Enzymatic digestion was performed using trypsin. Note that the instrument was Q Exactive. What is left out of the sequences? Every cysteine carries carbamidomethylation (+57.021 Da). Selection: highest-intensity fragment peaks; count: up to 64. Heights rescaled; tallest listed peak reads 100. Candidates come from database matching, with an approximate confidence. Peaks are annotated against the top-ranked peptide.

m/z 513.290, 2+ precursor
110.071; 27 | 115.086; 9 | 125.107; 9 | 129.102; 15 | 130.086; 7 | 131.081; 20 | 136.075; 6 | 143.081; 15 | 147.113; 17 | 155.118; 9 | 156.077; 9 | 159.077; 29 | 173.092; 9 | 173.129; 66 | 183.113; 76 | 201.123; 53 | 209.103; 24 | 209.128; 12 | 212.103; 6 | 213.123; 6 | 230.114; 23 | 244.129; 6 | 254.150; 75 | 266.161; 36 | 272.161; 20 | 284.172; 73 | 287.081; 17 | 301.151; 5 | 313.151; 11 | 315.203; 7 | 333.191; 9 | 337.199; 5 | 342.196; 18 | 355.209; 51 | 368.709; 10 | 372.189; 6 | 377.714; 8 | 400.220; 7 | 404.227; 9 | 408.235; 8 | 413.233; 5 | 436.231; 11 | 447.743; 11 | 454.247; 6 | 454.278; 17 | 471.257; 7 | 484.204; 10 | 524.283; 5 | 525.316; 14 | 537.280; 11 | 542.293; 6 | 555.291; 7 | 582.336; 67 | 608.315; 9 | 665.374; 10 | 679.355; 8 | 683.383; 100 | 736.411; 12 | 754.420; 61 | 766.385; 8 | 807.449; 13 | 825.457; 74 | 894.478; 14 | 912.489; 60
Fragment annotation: immonium H (110.071), int(AA-28) (115.086), y1-18 (129.102), y1-17 (130.086), int(SA-28) (131.081), int(AA) (143.081), y1 (147.113), int(SA) (159.077), int(AT) (173.092), a2 (173.129), b2-18 (183.113), b2 (201.123), int(AH) (209.103), int(SAA-18) (212.103), int(SAA) (230.114), int(AAT) (244.129), b3-18 (254.150), y2-18 (266.161), b3 (272.161), y2 (284.172), int(AATG) (301.151), y7-18^2 (333.191), y3-18 (337.199), y7^2 (342.196), y3 (355.209), y8-18^2 (368.709), y8^2 (377.714), y9-18^2 (404.227), y9^2 (413.233), y10-18^2 (447.743), y4 (454.278), y5 (525.316), y6 (582.336), y7-18 (665.374), y7 (683.383), y8-18 (736.411), y8 (754.420), y9-18 (807.449), y9 (825.457), y10-18 (894.478), y10 (912.489)
Best candidate: LSAATGAVAHK [very high]
Mods: none | Molecular formula: C44H76N14O14 | Explained intensity: 86% | Bonds covered: 10 of 10 | Observed mass: 1024.565 Da | Cleavage: one end was not made by the enzyme | Order taken from the database: none